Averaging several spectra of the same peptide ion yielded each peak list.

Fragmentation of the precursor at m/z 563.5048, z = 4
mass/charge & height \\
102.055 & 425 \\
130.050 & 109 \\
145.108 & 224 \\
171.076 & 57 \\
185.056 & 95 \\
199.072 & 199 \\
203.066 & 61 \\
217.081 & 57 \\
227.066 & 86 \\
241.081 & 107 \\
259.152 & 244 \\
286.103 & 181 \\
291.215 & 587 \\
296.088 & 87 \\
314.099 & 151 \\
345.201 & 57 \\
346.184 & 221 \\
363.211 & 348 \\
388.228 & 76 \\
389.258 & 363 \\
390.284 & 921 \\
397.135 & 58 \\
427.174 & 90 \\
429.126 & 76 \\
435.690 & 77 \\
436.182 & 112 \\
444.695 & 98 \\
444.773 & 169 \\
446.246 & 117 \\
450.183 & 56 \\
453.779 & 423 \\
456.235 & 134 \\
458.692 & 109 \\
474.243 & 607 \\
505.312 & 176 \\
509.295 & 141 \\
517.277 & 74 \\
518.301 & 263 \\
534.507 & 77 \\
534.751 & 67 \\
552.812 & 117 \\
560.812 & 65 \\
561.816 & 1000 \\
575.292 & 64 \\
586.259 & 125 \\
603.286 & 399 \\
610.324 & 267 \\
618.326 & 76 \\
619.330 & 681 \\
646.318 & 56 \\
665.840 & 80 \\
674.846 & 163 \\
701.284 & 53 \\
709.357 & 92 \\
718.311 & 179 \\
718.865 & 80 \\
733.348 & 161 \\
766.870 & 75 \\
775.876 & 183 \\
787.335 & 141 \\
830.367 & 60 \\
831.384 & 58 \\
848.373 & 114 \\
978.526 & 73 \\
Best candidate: (+144.10)-NSQEDS(+79.97)EDSEEK(+144.10)DVK(+144.10) (75%); else (+144.10)-NSQEDSEDS(+79.97)EEK(+144.10)DVK(+144.10) (25%)
Too few site-determining ions to place the modification firmly.
Protein: Nuclear ubiquitous casein and cyclin-dependent kinase substrate 1 (Nucks1, Q80XU3)
Residues: 53-67
Taxon: Mus musculus
Peaks accounted for, assuming the first: 291.215 is y1, 390.284 is y2, 505.312 is y3, 389.258 is y4++, 453.779 is y5++, 518.301 is y6++, 561.816 is y7++, 619.330 is y8++, 456.235 is y9+++, 259.152 is b1, 346.184 is b2, 474.243 is b3, 603.286 is b4, 718.311 is b5, 444.773 is y5-H2O++, 509.295 is y6-H2O++, 552.812 is y7-H2O++, 610.324 is y8-H2O++, 674.846 is y9-H2O++, 775.876 is y11-H3PO4++, 586.259 is b4-NH3, 701.284 is b5-NH3, 787.335 is b6-H3PO4, 446.246 is a3, 575.292 is a4, 185.056 is internal DS-H2O, 199.072 is internal SE-H2O, 203.066 is internal DS, 217.081 is internal SE, 388.228 is internal K(+144.10)D, 517.277 is internal EK(+144.10)D, 618.326 is internal SEEK(+144.10), 646.318 is internal EEK(+144.10)D, 102.055 is imm(E), 145.108 is intact tag

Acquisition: Sample from Mus musculus. Ions fragmented via HCD.